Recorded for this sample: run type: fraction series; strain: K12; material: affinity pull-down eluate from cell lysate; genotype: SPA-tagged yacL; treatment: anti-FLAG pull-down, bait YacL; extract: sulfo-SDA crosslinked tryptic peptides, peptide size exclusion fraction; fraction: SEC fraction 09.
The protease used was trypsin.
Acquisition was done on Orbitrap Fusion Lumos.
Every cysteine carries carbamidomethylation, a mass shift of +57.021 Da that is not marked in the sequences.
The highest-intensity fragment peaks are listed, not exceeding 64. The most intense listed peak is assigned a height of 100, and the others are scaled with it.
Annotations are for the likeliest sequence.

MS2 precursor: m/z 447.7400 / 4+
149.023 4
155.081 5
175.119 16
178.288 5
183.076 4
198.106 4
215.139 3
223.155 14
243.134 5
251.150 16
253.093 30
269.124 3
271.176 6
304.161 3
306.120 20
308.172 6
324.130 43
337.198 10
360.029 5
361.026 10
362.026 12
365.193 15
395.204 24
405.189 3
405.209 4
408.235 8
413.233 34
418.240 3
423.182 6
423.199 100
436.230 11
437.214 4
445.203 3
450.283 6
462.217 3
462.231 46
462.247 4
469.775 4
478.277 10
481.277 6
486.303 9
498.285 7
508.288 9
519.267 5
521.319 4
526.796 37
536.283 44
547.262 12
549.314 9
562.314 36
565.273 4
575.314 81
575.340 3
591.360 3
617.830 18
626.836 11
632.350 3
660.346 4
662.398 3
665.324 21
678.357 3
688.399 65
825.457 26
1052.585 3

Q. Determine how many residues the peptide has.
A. Length: 17 residues.

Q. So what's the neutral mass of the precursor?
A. Multiplying (m/z − 1.00728) by 4 gives a neutral mass of 1786.931 Da.

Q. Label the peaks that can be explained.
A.
m/z 175.119: y1+ +R
m/z 304.161: y2+ +E
m/z 405.209: y3+ +T
m/z 462.231: y4+ +G
m/z 575.314: y5+ +I
m/z 688.399: y6+ +I
m/z 825.457: y7+ +H
m/z 413.233: y7++
m/z 469.775: y8++ +L
m/z 498.285: y9++ +G
m/z 1052.585: y10+ +G
m/z 526.796: y10++
m/z 562.314: y11++ +A
m/z 626.836: y12++ +E
m/z 253.093: b2+ +HD
m/z 324.130: b3+ +A
m/z 423.199: b4+ +V
m/z 536.283: b5+ +L
m/z 665.324: b6+ +E
m/z 445.203: y4-NH3+
m/z 617.830: y12-H2O++
m/z 306.120: b3-H2O+
m/z 405.189: b4-H2O+
m/z 395.204: a4+
m/z 508.288: a5+
m/z 215.139: internal LE-CO
m/z 223.155: internal LH-CO
m/z 243.134: internal LE
m/z 251.150: internal LH
m/z 308.172: internal GLH
m/z 365.193: internal GGLH

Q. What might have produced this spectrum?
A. HDAVLEAGGLHIIGTER, probability 99%

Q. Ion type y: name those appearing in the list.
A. y1, y2, y3, y4, y5, y6, y7, y8, y9, y10, y11 and y12.